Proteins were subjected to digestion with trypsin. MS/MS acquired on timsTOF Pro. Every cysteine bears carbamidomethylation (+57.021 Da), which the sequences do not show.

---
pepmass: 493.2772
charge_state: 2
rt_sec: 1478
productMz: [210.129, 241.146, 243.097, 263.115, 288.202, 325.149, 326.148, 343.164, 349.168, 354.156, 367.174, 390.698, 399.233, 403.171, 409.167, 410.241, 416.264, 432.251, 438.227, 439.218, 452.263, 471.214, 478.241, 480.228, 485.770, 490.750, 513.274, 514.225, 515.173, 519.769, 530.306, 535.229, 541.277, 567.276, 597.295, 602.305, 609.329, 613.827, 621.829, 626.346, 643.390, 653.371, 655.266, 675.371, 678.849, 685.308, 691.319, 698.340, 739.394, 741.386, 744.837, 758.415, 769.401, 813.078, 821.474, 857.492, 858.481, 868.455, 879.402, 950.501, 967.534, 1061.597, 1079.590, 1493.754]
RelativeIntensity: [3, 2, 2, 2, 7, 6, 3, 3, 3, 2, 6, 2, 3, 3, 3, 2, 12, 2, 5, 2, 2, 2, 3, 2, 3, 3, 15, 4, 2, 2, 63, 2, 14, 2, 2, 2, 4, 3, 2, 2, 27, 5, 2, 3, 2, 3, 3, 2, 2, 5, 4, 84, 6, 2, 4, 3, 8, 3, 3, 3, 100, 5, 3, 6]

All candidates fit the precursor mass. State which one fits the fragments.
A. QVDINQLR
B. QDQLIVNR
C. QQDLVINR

A (QVDINQLR). Matches (b and y ions) = 8 for A, 1 for B and 1 for C.

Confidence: 99%
Ion assignments:
  288.202 y2
  325.149 b3-H2O
  343.164 b3
  399.233 y3-NH3
  416.264 y3
  438.227 b4-H2O
  439.218 b4-NH3
  513.274 y4-NH3
  530.306 y4
  643.390 y5
  698.340 b6
  741.386 y6-NH3
  758.415 y6
  857.492 y7